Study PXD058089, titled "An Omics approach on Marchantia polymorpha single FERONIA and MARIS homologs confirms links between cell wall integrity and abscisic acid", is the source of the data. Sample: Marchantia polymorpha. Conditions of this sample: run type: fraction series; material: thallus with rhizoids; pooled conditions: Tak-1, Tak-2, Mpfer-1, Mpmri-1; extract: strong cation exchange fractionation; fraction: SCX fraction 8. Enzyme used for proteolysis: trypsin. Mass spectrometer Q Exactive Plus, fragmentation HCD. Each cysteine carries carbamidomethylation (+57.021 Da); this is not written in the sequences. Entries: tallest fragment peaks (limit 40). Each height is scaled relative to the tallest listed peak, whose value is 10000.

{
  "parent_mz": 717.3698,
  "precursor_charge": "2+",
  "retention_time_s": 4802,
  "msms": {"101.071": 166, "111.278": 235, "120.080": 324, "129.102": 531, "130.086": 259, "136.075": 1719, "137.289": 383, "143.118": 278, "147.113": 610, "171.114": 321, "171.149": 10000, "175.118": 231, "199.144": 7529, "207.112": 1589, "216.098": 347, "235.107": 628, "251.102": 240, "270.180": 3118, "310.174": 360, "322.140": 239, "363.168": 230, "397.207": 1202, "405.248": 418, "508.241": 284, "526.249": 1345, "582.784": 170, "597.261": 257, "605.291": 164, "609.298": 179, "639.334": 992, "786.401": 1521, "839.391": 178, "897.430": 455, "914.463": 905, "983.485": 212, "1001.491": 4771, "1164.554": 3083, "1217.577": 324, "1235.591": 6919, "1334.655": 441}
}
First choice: VVAYSQFLESYK, 0.99
Theoretical neutral mass: 1432.7238 Da | Protein's organism: Marchantia polymorpha | Measured neutral mass: 1432.725 Da | Residues the ladder does not order: none
Peaks accounted for:
147.113,y1
310.174,y2
397.207,y3
526.249,y4
639.334,y5
786.401,y6
914.463,y7
1001.491,y8
1164.554,y9
582.784,y9²⁺
1235.591,y10
1334.655,y11
199.144,b2
270.180,b3
129.102,y1-H2O
130.086,y1-NH3
508.241,y4-H2O
897.430,y7-NH3
983.485,y8-H2O
1217.577,y10-H2O
609.298,y10-H2O²⁺
171.149,a2
143.118,internal-VA-CO
171.114,internal-VA
207.112,internal-AY-CO
216.098,internal-SQ
235.107,internal-AY
251.102,internal-YS
322.140,internal-AYS
363.168,internal-SQF
101.071,Q immonium
120.080,F immonium
136.075,Y immonium